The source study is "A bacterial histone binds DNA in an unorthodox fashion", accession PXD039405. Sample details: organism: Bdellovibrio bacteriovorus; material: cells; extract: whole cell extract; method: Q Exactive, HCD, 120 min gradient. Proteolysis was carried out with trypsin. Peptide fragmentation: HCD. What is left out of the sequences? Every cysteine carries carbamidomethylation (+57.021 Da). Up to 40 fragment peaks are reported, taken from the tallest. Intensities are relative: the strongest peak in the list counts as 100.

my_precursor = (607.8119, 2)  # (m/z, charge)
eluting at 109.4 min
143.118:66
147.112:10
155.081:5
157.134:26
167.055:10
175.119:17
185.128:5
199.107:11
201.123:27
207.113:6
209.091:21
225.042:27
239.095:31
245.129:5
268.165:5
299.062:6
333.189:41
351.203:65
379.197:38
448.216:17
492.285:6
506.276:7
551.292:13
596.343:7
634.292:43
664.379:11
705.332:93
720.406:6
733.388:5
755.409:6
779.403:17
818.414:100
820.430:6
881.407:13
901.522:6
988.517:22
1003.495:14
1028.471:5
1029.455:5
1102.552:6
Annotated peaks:
175.119  y1 +R
333.189  y3 +AS
448.216  y4 +D
634.292  y5 +W
705.332  y6 +A
818.414  y7 +L
988.517  y9 +GI
245.129  y2-NH3
209.091  b2-H2O
379.197  b4-H2O
492.285  b5-H2O
199.107  a2
155.081  internal PG
157.134  internal LA-CO
185.128  internal LA
268.165  internal PGI
Peptide matches:
1. EPGILAWDASR - 0.99
Molecular formula: C54H83N15O17
Share of listed intensity explained: 55%